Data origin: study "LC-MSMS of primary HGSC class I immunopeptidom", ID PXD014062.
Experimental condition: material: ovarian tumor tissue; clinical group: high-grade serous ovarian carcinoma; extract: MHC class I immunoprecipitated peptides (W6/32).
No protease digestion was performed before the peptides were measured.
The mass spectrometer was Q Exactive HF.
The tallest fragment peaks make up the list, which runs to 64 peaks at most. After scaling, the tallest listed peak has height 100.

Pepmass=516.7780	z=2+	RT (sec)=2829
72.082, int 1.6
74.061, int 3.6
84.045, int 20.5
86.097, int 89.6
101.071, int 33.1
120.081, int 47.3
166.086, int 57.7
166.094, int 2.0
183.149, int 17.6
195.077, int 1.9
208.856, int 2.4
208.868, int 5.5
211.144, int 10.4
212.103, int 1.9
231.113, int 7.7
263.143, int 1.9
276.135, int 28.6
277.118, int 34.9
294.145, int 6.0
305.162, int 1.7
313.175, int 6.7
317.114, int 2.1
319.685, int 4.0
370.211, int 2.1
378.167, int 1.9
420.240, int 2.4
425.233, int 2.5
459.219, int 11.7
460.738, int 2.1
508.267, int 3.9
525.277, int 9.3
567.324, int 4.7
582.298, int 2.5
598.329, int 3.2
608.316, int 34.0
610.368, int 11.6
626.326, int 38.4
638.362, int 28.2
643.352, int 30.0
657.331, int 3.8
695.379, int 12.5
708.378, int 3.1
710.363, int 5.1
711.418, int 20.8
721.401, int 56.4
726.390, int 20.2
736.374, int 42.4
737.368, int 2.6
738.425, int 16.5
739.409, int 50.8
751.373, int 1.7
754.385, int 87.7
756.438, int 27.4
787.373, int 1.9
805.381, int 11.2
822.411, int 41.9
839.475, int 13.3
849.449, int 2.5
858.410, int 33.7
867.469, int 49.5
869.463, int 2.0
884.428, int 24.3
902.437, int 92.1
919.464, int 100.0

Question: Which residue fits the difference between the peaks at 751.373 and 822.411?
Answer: The step is 71.038; alanine (A) has residue mass 71.037 and matches it.

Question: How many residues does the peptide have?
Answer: Residue count: 9.

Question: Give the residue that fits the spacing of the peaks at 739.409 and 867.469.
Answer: The interval measures 128.060 and matches glutamine (Q), residue mass 128.059.

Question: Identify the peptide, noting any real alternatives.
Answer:
1. LPAREATQF, confident, 99%

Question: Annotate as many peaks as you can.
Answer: 74.061 imm. T; 84.045 imm. E-H2O; 86.097 imm. L/I; 101.071 imm. Q; 120.081 imm. F; 166.086 y1; 183.149 a2; 211.144 b2; 276.135 y2-H2O; 277.118 y2-NH3; 294.145 y2; 319.685 b6^2; 370.211 b7^2; 378.167 y3-NH3; 425.233 b8-H2O^2; 508.267 precursor-NH3^2; 525.277 internal PAREA; 567.324 b5; 610.368 a6; 626.326 internal PAREAT; 638.362 b6; 711.418 a7; 721.401 b7-H2O; 739.409 b7; 751.373 y6; 805.381 y7-NH3; 822.411 y7; 839.475 a8; 867.469 b8; 902.437 y8-NH3; 919.464 y8

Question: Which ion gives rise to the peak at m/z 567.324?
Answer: The ion b5 accounts for m/z 567.324: the first 5 residues (LPARE), charge 1+.

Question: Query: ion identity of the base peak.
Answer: The ion y8 accounts for m/z 919.464: the last 8 residues (PAREATQF), charge 1+.

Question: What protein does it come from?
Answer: Growth arrest-specific protein 6 (GAS6, Q14393), residues 33 to 41.

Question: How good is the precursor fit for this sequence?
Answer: The expected m/z is 516.7773, making the error +1.4 ppm.